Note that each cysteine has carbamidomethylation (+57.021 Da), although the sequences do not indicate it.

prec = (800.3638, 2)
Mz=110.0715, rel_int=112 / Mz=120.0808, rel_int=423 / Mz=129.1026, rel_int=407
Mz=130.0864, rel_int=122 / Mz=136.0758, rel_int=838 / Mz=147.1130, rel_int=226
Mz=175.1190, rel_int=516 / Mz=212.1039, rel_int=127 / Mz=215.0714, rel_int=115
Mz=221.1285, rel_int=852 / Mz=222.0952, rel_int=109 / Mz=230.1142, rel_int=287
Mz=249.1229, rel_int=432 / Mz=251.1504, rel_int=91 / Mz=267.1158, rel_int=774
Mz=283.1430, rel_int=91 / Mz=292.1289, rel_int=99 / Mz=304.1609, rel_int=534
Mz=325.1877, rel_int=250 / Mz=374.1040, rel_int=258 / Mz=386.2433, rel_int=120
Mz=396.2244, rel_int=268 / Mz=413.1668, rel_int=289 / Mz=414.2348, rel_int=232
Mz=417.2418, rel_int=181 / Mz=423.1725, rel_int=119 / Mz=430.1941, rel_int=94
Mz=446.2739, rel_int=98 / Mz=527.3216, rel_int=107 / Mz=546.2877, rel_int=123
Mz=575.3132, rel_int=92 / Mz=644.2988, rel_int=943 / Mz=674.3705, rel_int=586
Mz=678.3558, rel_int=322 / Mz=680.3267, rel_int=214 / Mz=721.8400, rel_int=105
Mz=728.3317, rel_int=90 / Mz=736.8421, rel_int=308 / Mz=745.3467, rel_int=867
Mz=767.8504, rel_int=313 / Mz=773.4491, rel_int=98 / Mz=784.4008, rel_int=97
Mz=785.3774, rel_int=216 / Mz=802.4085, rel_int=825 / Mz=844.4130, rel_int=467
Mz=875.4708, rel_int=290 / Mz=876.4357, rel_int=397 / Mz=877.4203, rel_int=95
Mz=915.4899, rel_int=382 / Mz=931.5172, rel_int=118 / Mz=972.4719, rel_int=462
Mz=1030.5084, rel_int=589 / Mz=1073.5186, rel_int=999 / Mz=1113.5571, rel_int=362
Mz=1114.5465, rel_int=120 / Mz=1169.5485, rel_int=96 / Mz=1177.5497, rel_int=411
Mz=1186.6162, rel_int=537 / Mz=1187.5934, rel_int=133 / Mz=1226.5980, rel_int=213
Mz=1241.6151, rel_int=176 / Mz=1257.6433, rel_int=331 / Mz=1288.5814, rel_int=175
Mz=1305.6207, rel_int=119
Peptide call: MYQM[+15.9949]DIQQELQ[+0.9840]R [99%]
Modifications: oxidation on M4 and deamidation on Q11
Precursor error: +3.9 ppm
Bond coverage: 9 of 11
Ion assignments: imm Y at 136.0758; y1 at 175.1190; a2 at 267.1158; y2 at 304.1609; y3 at 417.2418; b3 at 423.1725; y4 at 546.2877; y10-H2O(2+) at 644.2988; y6-H2O at 784.4008; y6-NH3 at 785.3774; y6 at 802.4085; y7 at 915.4899; y8 at 1030.5084; y9-CH4SO at 1113.5571; y9 at 1177.5497; y10-CH4SO at 1241.6151; y10-NH3 at 1288.5814; y10 at 1305.6207

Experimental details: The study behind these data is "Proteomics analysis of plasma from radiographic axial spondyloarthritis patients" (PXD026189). The material is from Homo sapiens. Sample details: material: depleted plasma; treatment: adalimumab; clinical group: axial spondyloarthritis, non-responder. Digestion of the proteins employed trypsin. Instrument used: Q Exactive HF.